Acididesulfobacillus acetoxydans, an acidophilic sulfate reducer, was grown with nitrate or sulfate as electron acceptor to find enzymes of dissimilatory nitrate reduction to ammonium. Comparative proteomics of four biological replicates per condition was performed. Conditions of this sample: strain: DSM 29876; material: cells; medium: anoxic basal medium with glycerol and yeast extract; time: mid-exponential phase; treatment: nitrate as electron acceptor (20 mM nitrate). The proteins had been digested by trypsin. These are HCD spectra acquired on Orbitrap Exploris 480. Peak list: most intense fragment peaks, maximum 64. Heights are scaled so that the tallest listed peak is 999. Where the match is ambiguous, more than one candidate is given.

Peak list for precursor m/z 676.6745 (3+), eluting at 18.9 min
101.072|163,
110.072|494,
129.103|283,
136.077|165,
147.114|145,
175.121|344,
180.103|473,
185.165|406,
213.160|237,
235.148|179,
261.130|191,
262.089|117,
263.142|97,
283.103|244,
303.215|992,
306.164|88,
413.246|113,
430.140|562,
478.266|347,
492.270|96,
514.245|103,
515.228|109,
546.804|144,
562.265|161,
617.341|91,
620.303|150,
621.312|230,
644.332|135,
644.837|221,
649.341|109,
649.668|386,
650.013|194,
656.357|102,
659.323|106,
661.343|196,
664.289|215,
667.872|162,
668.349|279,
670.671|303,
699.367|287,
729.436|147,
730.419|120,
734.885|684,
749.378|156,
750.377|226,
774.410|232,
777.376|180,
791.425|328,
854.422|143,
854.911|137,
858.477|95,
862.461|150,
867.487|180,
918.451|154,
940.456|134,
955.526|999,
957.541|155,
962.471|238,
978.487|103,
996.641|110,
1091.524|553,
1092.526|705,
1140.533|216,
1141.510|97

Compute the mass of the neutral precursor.
M = (m/z − 1.00728) × 3 = 2027.002 Da.

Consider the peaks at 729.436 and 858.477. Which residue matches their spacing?
Taking the difference yields 129.041, in agreement with glutamate (E), residue mass 129.043.

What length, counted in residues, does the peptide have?
Residue count: 18.

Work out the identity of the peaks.
* 175.121 = y1
* 303.215 = y2
* 729.436 = y6
* 858.477 = y7
* 955.526 = y8
* 478.266 = y8++
* 546.804 = y9++
* 699.367 = y12++
* 734.885 = y13++
* 791.425 = y14++
* 283.103 = b3-NH3
* 430.140 = b4-NH3
* 918.451 = b17-H2O++
* 101.072 = a1
* 670.671 = p-H2O+++
* 261.130 = internal-M(ox)L
* 262.089 = internal-NM(ox)
* 110.072 = Imm-H

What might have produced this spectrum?
QGNM(ox)LASAFHPELTPDKR (99%)